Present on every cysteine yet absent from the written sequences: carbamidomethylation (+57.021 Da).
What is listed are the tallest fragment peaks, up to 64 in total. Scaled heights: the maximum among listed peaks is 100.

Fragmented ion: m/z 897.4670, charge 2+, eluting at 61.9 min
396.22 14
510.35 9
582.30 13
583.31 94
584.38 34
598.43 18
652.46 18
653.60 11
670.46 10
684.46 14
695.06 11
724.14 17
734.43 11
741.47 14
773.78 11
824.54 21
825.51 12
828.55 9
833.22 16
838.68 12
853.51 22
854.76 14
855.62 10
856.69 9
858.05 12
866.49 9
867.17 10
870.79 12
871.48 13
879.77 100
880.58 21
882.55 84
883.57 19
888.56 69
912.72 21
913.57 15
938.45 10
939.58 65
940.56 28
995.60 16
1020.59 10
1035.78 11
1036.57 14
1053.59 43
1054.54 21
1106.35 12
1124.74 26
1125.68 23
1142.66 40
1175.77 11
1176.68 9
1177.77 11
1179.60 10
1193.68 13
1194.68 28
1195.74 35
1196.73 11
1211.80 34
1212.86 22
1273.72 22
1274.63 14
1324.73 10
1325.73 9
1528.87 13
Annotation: 583.31 is y5, 684.46 is y6 +T, 882.55 is y8 +PT, 939.58 is y9 +G, 1053.59 is y10 +N, 1124.74 is y11 +A, 1195.74 is y12 +A, 598.43 is y12^2+, 1324.73 is y13 +E, 670.46 is b7, 741.47 is b8 +A, 912.72 is b10 +NG, 1211.80 is b13 +PTT, 1036.57 is y10-17, 1177.77 is y12-18, 652.46 is b7-18, 1193.68 is b13-18, 1194.68 is b13-17, 888.56 is p-18^2+, 584.38 is y5 13C, 883.57 is y8 13C, 913.57 is b10 13C, 940.56 is y9 13C, 1054.54 is y10 13C, 1125.68 is y11 13C, 1196.73 is y12 13C, 1212.86 is b13 13C, 1325.73 is y13 13C
Best candidate: ASIVVEAANGPTTPEATR(+10)
Estimated confidence: very likely, 90%
Mods: a heavy SILAC label on R18 | Chemical formula: C69[13C]6H126N18[15N]4O28 | Monoisotopic mass: 1792.9195 Da | Explained intensity: 58% | Bonds covered: 8 of 17 | Protein: NAD-specific glutamate dehydrogenase (gluD, Q99VD0) | Taxon: Staphylococcus aureus | Observed mass: 1792.919 Da | Residues the ladder does not order: A1-V5, P11-T12, P14-R18

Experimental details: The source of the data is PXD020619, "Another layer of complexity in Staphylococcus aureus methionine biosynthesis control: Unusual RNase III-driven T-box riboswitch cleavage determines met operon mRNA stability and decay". The sample is from Staphylococcus aureus subsp. aureus str. Newman. Proteolysis: trypsin. The data were collected using CID fragmentation. Fragment m/z values are accurate only to about 0.5.